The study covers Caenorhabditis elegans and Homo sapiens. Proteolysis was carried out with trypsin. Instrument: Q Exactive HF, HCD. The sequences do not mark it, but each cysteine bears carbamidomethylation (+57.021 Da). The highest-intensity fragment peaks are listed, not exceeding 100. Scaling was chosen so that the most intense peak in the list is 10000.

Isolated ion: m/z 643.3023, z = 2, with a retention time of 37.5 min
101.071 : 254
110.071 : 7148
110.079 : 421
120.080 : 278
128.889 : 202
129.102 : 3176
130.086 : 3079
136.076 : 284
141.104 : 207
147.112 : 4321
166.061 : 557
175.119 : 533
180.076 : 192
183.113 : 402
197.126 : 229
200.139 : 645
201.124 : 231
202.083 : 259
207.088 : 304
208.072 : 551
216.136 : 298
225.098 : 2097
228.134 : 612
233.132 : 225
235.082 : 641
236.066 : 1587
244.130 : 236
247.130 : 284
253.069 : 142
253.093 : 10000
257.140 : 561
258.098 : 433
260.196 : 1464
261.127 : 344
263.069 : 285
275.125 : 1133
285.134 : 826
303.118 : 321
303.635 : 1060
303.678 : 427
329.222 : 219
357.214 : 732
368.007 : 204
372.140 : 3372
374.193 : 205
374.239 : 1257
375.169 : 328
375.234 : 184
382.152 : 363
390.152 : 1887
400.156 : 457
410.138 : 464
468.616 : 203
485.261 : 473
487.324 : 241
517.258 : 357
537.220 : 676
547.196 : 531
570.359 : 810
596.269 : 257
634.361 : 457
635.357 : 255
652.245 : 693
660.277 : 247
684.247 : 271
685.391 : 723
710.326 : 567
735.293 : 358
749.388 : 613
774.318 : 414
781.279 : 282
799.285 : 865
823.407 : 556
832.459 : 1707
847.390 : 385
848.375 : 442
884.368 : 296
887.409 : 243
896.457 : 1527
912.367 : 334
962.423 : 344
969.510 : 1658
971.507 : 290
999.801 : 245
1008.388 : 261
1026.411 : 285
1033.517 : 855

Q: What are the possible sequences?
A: DHHFDM[Oxidation]INIK (0.99)

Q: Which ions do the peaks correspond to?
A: 110.071 = imm. H, 120.080 = imm. F, 129.102 = y1-H2O, 130.086 = y1-NH3, 147.112 = y1, 200.139 = int. IN-CO, 225.098 = a2, 228.134 = int. IN, 233.132 = int. M[Oxidation]I-CO, 235.082 = b2-H2O, 247.130 = int. HH-CO, 253.093 = b2, 257.140 = int. HF-CO, 260.196 = y2, 261.127 = int. M[Oxidation]I, 263.069 = int. DM[Oxidation], 275.125 = int. HH, 285.134 = int. HF, 357.214 = y3-NH3, 372.140 = b3-H2O, 374.239 = y3, 375.169 = int. M[Oxidation]IN, 390.152 = b3, 410.138 = int. FDM[Oxidation], 485.261 = y8-CH4SO++, 487.324 = y4, 517.258 = y8++, 537.220 = b4, 547.196 = int. HFDM[Oxidation], 570.359 = y5-CH4SO, 634.361 = y5, 652.245 = b5, 685.391 = y6-CH4SO, 749.388 = y6, 781.279 = b6-H2O, 799.285 = b6, 832.459 = y7-CH4SO, 884.368 = a7, 896.457 = y7, 912.367 = b7, 969.510 = y8-CH4SO, 1008.388 = b8-H2O, 1026.411 = b8, 1033.517 = y8

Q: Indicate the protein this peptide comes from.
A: NADH dehydrogenase [ubiquinone] 1 alpha subcomplex assembly factor 4 (NDUFAF4, Q9P032, Homo sapiens), residues 98 to 107.

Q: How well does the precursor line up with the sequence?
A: The calculated m/z comes out at 643.3033, for an error of -1.6 ppm.

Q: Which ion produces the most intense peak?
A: Peak at m/z 253.093, assigned b2: the first 2 residues (DH), charge 1+.